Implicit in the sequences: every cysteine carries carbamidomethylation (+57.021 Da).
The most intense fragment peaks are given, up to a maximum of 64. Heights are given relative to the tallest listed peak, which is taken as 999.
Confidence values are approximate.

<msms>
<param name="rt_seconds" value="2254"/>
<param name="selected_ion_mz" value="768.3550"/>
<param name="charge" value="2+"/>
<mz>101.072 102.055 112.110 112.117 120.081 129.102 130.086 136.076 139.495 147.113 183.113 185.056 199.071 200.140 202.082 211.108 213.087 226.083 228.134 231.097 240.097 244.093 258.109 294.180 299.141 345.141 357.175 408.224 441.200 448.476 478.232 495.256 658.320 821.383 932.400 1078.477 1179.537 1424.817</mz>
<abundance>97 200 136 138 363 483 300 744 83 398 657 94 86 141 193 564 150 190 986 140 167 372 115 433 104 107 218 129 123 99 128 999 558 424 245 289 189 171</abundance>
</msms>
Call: LNETEQYYSNFK
Match confidence: firm
Modified residues: none | Chemical formula: C69H98N16O24 | Calculated mass: 1534.6940 Da | Mass error: +0.9 ppm | Share of listed intensity explained: 84% | Cleavages seen: 9 of 11 | Precursor neutral mass: 1534.695 Da
Assigned peaks:
101.072,imm. Q
102.055,imm. E
120.081,imm. F
129.102,y1-H2O
130.086,y1-NH3
136.076,imm. Y
147.113,y1
200.140,a2
202.082,SN internal
211.108,b2-NH3
213.087,ET-H2O internal
226.083,NE-H2O internal
228.134,b2
231.097,ET internal
240.097,EQ-H2O internal
244.093,NE internal
258.109,EQ internal
294.180,y2
345.141,NET internal
357.175,b3
408.224,y3
441.200,b4-NH3
478.232,y4-NH3
495.256,y4
658.320,y5
821.383,y6
1078.477,y8
1179.537,y9

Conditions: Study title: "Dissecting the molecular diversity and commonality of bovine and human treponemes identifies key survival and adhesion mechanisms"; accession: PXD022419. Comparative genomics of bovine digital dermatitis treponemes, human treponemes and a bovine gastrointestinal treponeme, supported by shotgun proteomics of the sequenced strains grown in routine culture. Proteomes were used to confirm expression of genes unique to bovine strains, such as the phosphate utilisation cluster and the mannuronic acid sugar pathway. Sample conditions: organism: Treponema pedis; material: cell pellet. The proteins were cleaved with trypsin. Tandem mass spectra were obtained on Q Exactive.